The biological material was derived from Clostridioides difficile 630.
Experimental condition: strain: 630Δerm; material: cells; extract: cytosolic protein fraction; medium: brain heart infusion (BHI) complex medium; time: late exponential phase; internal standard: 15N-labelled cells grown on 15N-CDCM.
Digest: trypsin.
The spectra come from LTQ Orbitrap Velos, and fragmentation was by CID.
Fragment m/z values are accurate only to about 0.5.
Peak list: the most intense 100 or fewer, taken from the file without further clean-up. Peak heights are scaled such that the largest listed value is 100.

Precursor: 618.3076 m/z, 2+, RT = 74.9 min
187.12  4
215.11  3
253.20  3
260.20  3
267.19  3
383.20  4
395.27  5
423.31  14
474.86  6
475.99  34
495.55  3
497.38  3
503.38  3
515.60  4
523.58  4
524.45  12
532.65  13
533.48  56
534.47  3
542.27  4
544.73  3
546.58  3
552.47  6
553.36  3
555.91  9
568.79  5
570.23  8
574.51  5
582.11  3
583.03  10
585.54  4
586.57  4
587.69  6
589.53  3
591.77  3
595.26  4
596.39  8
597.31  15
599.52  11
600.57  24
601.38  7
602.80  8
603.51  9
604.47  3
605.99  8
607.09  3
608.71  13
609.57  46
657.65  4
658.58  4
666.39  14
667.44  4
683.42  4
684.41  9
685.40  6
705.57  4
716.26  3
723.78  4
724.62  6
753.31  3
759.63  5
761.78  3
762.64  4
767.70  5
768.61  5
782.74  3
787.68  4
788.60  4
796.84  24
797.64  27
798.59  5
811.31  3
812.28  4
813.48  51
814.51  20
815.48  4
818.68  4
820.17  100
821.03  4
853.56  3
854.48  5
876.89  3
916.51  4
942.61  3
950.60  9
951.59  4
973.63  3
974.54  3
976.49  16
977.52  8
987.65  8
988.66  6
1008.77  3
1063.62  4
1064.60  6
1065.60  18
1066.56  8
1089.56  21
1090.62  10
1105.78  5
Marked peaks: y2 260.20 | a4 395.27 | b4 or y3 423.31 | y7++ 475.99 | y8-H2O++ 524.45 | y8++ 533.48 | b5 570.23 | y9++ 583.03 | prec-H2O++ 609.57 | y5 666.39 | b6 684.41 | y6 813.48 | y6 isotope 814.51 | y7 950.60 | y7 isotope 951.59 | b8 976.49 | b8 isotope 977.52 | y8 1065.60 | y8 isotope 1066.56 | b9 1089.56 | b9 isotope 1090.62
Likeliest peptide: AVDHFNEYIK
Posterior probability: 0.99
PTMs: none
Chemical formula: C57H82N14O17
Calculated mass: 1234.5982 Da
Precursor error: +1.9 ppm
Matched intensity: 42%
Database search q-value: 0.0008
Protein: Isoleucine--tRNA ligase (ileS, Q182V2)
Position in protein: 993-1002
Protein's organism: Clostridioides difficile